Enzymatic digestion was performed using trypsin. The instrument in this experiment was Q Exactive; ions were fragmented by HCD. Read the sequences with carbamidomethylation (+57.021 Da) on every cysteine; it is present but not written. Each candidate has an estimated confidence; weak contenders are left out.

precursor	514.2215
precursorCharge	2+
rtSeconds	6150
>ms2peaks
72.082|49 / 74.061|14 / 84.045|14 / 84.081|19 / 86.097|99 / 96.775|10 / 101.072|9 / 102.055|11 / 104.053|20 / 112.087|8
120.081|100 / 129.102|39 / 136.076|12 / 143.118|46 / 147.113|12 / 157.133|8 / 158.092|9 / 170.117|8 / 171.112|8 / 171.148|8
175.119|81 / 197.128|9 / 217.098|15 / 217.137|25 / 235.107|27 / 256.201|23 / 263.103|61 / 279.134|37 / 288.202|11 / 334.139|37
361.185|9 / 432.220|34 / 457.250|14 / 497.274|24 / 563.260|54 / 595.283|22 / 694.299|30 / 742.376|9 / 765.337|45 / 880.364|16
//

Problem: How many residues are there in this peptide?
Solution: 9 amino acid residues.

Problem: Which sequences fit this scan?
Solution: FDAMMAADR
Probability correct: 99%
Other contenders: nothing close

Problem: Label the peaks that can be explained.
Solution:
- 120.081: imm F
- 175.119: y1
- 263.103: b2
- 563.260: y5
- 765.337: y7
- 334.139: b3
- 432.220: y4
- 694.299: y6
- 235.107: a2
- 104.053: imm M
- 880.364: y8
- 158.092: y1-NH3
- 361.185: y3
- 112.087: imm R-NH3

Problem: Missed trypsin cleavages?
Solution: No site was missed.

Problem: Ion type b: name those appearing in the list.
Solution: b2 and b3.

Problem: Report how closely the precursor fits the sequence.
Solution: The mass error is +2.1 ppm, as the calculated m/z is 514.2204.